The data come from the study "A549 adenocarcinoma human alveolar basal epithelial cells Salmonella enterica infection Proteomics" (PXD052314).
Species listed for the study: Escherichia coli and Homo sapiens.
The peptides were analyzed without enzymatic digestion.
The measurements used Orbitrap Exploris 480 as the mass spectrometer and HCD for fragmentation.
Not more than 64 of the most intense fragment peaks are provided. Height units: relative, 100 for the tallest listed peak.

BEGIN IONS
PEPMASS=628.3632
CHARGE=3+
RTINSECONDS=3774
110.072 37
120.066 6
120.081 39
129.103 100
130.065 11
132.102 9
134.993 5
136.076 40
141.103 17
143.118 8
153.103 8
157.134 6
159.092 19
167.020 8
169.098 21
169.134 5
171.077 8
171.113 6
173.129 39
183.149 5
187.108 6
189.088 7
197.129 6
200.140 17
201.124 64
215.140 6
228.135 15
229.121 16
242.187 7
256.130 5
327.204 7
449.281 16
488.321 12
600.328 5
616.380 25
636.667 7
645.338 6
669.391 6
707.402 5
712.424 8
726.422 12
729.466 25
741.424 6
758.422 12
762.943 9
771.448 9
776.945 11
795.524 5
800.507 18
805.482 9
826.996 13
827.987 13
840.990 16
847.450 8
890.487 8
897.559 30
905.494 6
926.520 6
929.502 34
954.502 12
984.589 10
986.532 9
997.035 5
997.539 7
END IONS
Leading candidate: DILKDKWSPALQIRTV (confident)
Molecular formula: C86H143N23O24; Share of listed intensity explained: 30%; Cleavages seen: 9 of 15; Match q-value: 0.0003; Measured neutral mass: 1882.068 Da; Stretches of unproven order: D1-I2, D5-W7, I13-V16
Fragment assignments:
y4	488.321
y5 +Q	616.380
y6 +L	729.466
y7 +A	800.507
y8 +P	897.559
y8++	449.281
y9 +S	984.589
y12++ +DKW	707.402
y13++ +K	771.448
y14++ +L	827.987
b2 +DI	229.121
b8	986.532
y13-NH3++	762.943
a2	201.124
internal-SPA	256.130
imm. W	159.092